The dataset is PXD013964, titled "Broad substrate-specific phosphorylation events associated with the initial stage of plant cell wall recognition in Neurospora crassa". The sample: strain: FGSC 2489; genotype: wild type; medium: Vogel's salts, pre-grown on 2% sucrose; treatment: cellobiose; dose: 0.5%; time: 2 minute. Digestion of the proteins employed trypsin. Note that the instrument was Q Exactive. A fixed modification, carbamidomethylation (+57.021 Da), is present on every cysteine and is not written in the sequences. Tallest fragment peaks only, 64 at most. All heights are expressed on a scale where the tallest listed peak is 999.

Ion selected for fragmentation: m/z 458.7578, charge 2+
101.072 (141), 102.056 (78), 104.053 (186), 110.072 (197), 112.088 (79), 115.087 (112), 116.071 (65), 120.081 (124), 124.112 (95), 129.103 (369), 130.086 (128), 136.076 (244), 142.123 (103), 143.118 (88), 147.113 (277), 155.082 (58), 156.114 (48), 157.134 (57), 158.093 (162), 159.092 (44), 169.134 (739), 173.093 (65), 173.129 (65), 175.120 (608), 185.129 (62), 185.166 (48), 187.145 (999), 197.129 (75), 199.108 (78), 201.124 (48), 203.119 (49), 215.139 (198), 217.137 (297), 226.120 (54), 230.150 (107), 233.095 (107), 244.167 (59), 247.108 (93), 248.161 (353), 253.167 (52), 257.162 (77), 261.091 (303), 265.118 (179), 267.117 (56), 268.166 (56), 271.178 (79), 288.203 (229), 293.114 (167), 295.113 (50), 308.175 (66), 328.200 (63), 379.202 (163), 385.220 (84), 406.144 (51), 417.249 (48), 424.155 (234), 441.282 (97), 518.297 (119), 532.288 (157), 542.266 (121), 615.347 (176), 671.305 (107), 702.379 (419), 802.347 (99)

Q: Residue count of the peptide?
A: Residues: 8.

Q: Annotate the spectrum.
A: 175.120 is y1; 288.203 is y2; 417.249 is y3; 518.297 is y4; 615.347 is y5; 308.175 is y5++; 702.379 is y6; 215.139 is b2; 158.093 is y1-NH3; 271.178 is y2-NH3; 197.129 is b2-H2O; 187.145 is a2; 102.056 is E immonium; 112.088 is R-NH3 immonium

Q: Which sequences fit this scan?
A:
- TISPTELR (very high, 99%)